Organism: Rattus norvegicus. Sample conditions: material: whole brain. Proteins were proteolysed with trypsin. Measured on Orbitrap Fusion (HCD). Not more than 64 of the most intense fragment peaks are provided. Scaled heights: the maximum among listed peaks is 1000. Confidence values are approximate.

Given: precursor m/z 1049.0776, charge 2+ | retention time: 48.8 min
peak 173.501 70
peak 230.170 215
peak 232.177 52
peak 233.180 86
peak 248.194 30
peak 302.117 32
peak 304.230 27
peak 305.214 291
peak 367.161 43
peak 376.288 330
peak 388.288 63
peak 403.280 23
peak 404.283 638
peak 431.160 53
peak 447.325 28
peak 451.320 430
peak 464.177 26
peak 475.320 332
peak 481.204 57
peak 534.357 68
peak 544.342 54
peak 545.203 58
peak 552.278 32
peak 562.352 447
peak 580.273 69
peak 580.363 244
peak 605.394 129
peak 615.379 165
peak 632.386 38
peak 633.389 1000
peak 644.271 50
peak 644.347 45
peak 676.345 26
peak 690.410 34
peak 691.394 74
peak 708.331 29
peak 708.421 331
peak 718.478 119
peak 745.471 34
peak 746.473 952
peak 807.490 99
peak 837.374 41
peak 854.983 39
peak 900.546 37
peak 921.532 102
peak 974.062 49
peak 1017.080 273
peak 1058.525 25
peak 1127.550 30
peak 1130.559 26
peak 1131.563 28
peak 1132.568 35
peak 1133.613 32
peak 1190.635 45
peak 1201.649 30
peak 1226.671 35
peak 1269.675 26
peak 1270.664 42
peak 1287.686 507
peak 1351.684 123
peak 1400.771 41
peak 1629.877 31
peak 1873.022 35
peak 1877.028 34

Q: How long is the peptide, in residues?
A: Residues: 14.

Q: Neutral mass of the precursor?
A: M = (m/z − 1.00728) × 2 = 2096.141 Da.

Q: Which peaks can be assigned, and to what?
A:
  451.320 y1
  580.363 y2
  708.421 y3
  807.490 y4
  921.532 y5
  1351.684 y9
  676.345 y9++
  404.283 b1
  475.320 b2
  562.352 b3
  633.389 b4
  746.473 b5
  900.546 b7
  690.410 y3-H2O
  691.394 y3-NH3
  1133.613 y7-CH4SO
  1190.635 y8-CH4SO
  1287.686 y9-CH4SO
  644.347 y9-CH4SO++
  1400.771 y10-CH4SO
  1629.877 y13-CH4SO
  544.342 b3-H2O
  615.379 b4-H2O
  1226.671 b10-CH4SO
  376.288 a1
  447.325 a2
  534.357 a3
  605.394 a4
  718.478 a5
  1017.080 prec-CH4SO++
  302.117 int PGM(ox)
  431.160 int PGM(ox)E
  545.203 int PGM(ox)EN
  644.271 int PGM(ox)ENV
  305.214 cleaved tag

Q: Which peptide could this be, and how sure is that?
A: (tmtpro)-VASALPGM(ox)ENVQEK(tmtpro)
Conf.: confident

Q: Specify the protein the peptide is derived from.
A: Ras-related protein Rab-6B (Rab6b, A0A0G2JT78), residues 170 to 183.

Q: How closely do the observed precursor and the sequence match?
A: m/z calculated: 1049.0789. Resulting error: -1.3 ppm.

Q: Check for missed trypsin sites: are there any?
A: There are none.